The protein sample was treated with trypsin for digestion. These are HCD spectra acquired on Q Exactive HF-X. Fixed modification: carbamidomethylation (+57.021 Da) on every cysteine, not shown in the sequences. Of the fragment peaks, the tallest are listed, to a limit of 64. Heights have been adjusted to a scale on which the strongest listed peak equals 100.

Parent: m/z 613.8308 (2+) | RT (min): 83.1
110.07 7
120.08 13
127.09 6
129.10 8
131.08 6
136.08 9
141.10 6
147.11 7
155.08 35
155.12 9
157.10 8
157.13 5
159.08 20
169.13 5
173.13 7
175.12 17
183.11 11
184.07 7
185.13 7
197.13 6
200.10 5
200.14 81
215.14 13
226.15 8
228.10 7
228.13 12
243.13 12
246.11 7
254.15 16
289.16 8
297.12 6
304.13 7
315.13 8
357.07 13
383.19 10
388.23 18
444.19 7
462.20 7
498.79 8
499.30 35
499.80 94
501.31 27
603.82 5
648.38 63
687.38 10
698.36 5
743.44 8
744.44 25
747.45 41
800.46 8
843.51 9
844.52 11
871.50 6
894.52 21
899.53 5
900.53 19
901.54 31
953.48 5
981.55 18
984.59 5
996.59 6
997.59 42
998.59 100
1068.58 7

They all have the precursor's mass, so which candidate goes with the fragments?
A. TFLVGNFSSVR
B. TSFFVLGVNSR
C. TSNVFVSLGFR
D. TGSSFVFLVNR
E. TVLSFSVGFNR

Best fit: D
Ion types: b and y; matched: 2 for A, 2 for B, 1 for C, 11 for D and 2 for E.

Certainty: 0.99
Annotated peaks:
120.08 → F immonium
131.08 → a2
159.08 → b2
175.12 → y1
228.10 → b3-H2O
246.11 → b3
289.16 → y2
315.13 → b4-H2O
388.23 → y3
462.20 → b5-H2O
501.31 → y4
648.38 → y5
747.45 → y6
894.52 → y7
981.55 → y8
1068.58 → y9